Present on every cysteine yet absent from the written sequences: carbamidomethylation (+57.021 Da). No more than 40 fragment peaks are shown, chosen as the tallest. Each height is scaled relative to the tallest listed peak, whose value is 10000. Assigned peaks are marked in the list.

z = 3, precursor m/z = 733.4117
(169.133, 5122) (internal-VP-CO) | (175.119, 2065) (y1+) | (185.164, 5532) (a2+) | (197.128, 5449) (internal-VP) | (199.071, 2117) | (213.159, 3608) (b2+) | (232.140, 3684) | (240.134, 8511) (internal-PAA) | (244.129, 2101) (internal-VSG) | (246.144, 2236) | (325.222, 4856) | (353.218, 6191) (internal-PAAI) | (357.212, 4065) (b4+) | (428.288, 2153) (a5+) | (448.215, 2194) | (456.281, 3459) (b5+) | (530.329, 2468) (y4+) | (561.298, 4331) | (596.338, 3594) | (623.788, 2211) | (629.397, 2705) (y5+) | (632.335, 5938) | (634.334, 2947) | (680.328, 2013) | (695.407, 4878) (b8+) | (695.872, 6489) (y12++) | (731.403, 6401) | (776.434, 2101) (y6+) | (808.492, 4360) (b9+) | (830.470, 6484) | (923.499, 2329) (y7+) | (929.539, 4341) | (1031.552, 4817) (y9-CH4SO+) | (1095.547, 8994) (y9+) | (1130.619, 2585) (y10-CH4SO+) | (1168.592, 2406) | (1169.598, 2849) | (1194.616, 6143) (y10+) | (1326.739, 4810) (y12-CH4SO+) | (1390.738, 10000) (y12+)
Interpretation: IVSGVPAAIPVVGDFM[Oxidation]VELLR
Estimated confidence: 99%
Other contenders: none
Theoretical neutral mass: 2197.2181 Da
Bond coverage: 12 of 20
Order taken from the database: I1-V2, S3-G4, P6-A8, P10-V11, G13-D14, E18-L20

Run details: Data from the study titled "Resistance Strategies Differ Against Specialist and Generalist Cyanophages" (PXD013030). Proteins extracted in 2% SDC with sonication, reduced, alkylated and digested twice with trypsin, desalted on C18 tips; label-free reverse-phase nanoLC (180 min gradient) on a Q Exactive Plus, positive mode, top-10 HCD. Conditions of this sample: organism: Synechococcus; treatment: uninfected. Proteins were digested with trypsin. The fragments were produced by HCD.